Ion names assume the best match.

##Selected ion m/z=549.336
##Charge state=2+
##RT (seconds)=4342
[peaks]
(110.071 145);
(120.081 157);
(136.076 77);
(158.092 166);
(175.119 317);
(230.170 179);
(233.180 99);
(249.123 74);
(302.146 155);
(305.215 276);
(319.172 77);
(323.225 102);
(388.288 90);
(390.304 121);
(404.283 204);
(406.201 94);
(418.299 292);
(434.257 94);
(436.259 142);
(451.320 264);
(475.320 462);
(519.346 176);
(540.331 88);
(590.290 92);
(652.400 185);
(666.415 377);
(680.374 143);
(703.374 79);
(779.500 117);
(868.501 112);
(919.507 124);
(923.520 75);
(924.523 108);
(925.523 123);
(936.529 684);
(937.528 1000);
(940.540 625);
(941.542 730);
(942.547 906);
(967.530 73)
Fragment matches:
m/z 175.119: y1 +R
m/z 319.172: y3 +SG
m/z 680.374: y6 +TFI
m/z 418.299: b1 +(+304.21)-L
m/z 519.346: b2 +T
m/z 666.415: b3 +F
m/z 779.500: b4 +I
m/z 158.092: y1-NH3
m/z 302.146: y3-NH3
m/z 390.304: a1
m/z 540.331: p-H2O^2
m/z 120.081: immonium F
m/z 305.215: whole tag
Potential peptides:
- (+304.21)-LTFISGR [high, 98%]
Molecular formula: C44[13C]7H85N11[15N]2O13; Monoisotopic mass: 1096.6565 Da; Matched intensity: 26%; Cleavages seen: 5 of 6; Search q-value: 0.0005; Protein: Signal peptidase complex subunit 2 (Spcs2, Q9CYN2); Residues: 174-180; Measured neutral mass: 1096.657 Da

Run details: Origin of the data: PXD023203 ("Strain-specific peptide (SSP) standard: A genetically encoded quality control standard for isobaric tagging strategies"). organism=Mus musculus. Proteins were subjected to digestion with trypsin. Tandem mass spectra were obtained on Orbitrap Eclipse by means of HCD fragmentation.